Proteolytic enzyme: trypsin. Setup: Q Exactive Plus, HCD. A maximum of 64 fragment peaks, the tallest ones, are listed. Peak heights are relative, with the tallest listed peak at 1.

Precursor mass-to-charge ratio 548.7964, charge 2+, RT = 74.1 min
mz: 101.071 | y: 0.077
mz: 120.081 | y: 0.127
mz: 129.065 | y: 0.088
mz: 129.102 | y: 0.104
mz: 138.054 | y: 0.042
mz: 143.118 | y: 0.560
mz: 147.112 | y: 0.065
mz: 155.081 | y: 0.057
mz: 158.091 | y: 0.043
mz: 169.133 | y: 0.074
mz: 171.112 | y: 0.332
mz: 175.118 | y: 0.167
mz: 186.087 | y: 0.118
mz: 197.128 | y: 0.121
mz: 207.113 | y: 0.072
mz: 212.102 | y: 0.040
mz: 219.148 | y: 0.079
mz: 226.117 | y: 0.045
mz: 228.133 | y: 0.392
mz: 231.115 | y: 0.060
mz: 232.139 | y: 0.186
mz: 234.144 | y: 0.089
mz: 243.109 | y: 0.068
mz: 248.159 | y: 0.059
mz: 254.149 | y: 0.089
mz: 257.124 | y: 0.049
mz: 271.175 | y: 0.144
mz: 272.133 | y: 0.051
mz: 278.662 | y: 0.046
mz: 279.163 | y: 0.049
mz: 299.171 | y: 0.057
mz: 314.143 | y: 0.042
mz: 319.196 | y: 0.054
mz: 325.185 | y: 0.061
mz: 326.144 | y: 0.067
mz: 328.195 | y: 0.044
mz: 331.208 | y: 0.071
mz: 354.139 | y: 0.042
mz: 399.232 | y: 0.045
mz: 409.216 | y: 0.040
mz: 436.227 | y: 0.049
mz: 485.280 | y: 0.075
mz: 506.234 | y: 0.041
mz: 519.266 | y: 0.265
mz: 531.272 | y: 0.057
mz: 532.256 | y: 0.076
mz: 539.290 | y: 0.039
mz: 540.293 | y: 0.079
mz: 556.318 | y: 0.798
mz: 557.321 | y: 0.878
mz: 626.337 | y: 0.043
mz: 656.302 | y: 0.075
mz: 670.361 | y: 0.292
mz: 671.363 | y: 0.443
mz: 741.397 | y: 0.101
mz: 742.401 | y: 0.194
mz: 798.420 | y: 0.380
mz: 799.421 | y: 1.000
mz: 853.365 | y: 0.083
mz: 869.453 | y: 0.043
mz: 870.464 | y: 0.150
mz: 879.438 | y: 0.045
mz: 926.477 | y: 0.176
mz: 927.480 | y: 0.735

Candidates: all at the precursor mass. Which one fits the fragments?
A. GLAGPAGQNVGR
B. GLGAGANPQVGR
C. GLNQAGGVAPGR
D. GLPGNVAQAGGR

It is B, GLGAGANPQVGR.

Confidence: secure
Peak identities: 101.07 [immonium Q], 143.12 [a(2)], 158.09 [y(1)-NH3], 171.11 [b(2)], 175.12 [y(1)], 186.09 [int(GAG)], 228.13 [b(3)], 232.14 [y(2)], 243.11 [int(GAN)], 257.12 [int(GAGA)], 271.18 [a(4)], 299.17 [b(4)], 314.14 [int(AGAN)], 325.19 [int(PQV)], 331.21 [y(3)], 409.22 [b(6)-H2O], 539.29 [y(5)-NH3], 556.32 [y(5)], 670.36 [y(6)], 741.40 [y(7)], 798.42 [y(8)], 869.45 [y(9)], 926.48 [y(10)]